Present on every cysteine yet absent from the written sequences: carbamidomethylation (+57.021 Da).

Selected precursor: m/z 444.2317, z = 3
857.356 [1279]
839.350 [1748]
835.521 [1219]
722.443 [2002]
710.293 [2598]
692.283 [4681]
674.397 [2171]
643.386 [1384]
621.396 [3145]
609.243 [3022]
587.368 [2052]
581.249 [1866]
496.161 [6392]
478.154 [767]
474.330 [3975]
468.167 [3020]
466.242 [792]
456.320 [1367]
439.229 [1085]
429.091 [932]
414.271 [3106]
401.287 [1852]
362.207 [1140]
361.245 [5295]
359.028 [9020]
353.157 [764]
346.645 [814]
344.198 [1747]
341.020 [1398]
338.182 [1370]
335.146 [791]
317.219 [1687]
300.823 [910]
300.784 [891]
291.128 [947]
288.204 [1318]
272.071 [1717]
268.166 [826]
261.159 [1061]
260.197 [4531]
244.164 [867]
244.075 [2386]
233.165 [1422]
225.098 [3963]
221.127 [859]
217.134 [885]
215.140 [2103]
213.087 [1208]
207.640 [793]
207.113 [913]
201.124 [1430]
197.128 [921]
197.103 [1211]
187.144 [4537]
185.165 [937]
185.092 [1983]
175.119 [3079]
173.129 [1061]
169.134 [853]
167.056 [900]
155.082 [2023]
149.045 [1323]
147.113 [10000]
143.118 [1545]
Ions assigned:
* 147.11 = y1
* 260.20 = y2
* 361.25 = y3
* 474.33 = y4
* 621.40 = y5
* 722.44 = y6
* 835.52 = y7
* 272.07 = b2
* 496.16 = b4
* 609.24 = b5
* 710.29 = b6
* 857.36 = b7
* 456.32 = y4-H2O
* 478.15 = b4-H2O
* 692.28 = b6-H2O
* 346.65 = b6-H2O²⁺
* 839.35 = b7-H2O
* 244.08 = a2
* 468.17 = a4
* 581.25 = a5
* 187.14 = IT-CO internal
* 197.10 = SH-CO internal
* 197.13 = IT-H2O internal
* 215.14 = IT internal
* 225.10 = SH internal
* 233.17 = FL-CO internal
* 261.16 = FL internal
* 338.18 = SHI internal
* 344.20 = ITF-H2O internal
* 362.21 = ITF internal
* 439.23 = SHIT internal
Sequence: [-18.0106]-ECSHITFLTIK
Estimated confidence: 0.70
Neutral mass: 1329.673 Da

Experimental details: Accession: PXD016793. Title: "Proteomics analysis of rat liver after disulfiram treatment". Sample organism: Rattus norvegicus. Experimental condition: strain: Sprague-Dawley; material: liver; treatment: none (standard diet alone); dose: 0 mg/kg body weight; medium: standard diet; time: 12 weeks. The protease used was trypsin. The instrument was Q Exactive, and the fragmentation method was HCD.